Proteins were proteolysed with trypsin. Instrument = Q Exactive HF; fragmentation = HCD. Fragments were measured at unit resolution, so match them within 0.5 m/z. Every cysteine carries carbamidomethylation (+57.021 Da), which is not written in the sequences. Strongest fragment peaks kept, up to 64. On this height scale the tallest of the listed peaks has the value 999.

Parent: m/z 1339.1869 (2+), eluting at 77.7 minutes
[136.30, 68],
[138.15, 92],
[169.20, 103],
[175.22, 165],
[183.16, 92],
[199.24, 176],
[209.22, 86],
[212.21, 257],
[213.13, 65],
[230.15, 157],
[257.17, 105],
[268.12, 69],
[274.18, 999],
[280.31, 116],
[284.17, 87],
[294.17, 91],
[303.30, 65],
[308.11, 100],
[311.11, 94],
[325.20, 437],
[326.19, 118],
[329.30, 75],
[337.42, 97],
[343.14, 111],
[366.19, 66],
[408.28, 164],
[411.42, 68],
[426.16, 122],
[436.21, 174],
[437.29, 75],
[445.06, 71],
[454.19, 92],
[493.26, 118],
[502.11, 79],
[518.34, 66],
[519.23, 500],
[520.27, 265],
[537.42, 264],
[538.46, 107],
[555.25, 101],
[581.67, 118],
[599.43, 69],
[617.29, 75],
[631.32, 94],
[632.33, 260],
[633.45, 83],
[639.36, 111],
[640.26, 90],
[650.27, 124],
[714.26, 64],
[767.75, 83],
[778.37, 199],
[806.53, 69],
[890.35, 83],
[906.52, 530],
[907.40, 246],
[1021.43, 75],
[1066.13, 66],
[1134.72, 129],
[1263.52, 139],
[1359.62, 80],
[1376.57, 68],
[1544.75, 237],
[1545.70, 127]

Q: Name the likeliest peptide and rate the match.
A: EPVQTLYSQSPALELDKFLEDVR
Conf.: confident, 99%

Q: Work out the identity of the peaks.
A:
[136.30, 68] imm. Y,
[138.15, 92] none,
[169.20, 103] none,
[175.22, 165] y1,
[183.16, 92] none,
[199.24, 176] a2,
[209.22, 86] b2-H2O,
[212.21, 257] none,
[213.13, 65] none,
[230.15, 157] none,
[257.17, 105] y2-NH3,
[268.12, 69] none,
[274.18, 999] y2,
[280.31, 116] none,
[284.17, 87] none,
[294.17, 91] none,
[303.30, 65] none,
[308.11, 100] b3-H2O,
[311.11, 94] none,
[325.20, 437] none,
[326.19, 118] none,
[329.30, 75] none,
[337.42, 97] none,
[343.14, 111] none,
[366.19, 66] none,
[408.28, 164] none,
[411.42, 68] none,
[426.16, 122] a4,
[436.21, 174] b4-H2O,
[437.29, 75] none,
[445.06, 71] none,
[454.19, 92] b4,
[493.26, 118] none,
[502.11, 79] none,
[518.34, 66] y4,
[519.23, 500] none,
[520.27, 265] none,
[537.42, 264] b5-H2O,
[538.46, 107] b5-H2O iso1,
[555.25, 101] b5,
[581.67, 118] none,
[599.43, 69] none,
[617.29, 75] none,
[631.32, 94] y5,
[632.33, 260] none,
[633.45, 83] none,
[639.36, 111] none,
[640.26, 90] none,
[650.27, 124] b6-H2O,
[714.26, 64] none,
[767.75, 83] none,
[778.37, 199] y6,
[806.53, 69] none,
[890.35, 83] a8,
[906.52, 530] y7,
[907.40, 246] y7 iso1,
[1021.43, 75] y8,
[1066.13, 66] none,
[1134.72, 129] y9,
[1263.52, 139] y10,
[1359.62, 80] y11-NH3,
[1376.57, 68] y11,
[1544.75, 237] y13,
[1545.70, 127] y13 iso1

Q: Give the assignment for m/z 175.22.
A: For m/z 175.22, the assignment is y1: the last residue (R), charge 1+.